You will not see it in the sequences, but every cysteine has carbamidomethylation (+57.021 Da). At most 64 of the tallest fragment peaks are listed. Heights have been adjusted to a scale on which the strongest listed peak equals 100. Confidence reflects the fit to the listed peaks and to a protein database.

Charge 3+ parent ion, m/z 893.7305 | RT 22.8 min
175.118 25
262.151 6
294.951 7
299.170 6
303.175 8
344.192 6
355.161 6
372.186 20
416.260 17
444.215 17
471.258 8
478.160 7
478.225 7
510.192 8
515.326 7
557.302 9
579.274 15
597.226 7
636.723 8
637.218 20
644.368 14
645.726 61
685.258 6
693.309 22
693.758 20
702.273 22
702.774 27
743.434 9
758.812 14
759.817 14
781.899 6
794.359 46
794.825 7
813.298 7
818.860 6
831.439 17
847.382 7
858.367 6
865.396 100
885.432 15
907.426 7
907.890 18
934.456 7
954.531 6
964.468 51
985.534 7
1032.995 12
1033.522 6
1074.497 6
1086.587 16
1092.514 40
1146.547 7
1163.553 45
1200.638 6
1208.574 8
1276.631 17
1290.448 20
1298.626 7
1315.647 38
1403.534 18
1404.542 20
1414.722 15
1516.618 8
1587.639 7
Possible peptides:
- NHEESSETM(+15.99)NDLLAQVATNTDTSR	99%
Share of listed intensity explained: 68%; Bond coverage: 15 of 23; Source protein: AP-1 complex subunit gamma-like 2 (AP1G2, O75843); Location: 260-283; Species: Homo sapiens; Precursor neutral mass: 2678.170 Da; Residues the ladder does not order: N1-E4, S6-E7, T8-D11, D21-T22
Annotation:
y1	175.118
y2	262.151
int(AQV)	299.170
int(TM(+15.99)ND)	478.160
y4	478.225
b4	510.192
y5	579.274
b5	597.226
b11-18^2	636.723
b11-17^2	637.218
b11^2	645.726
y6	693.309
b12-17^2	693.758
b12^2	702.273
b12^2 13C	702.774
b13^2	758.812
y7	794.359
b7	813.298
y8-18	847.382
b15^2	858.367
y8	865.396
b16^2	907.890
y9	964.468
y10-18	1074.497
y10	1092.514
y11-17	1146.547
y11	1163.553
y12	1276.631
b11	1290.448
b12	1403.534
b12 13C	1404.542
b13	1516.618
b14	1587.639

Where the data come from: Sample organism: Homo sapiens. Sample details: run type: fraction series; strain: Jurkat; material: cell lysate; extract: ubiquitinated peptides (COFRADIC enrichment); method: Q Exactive. The proteins were cleaved with trypsin. Acquired with HCD fragmentation.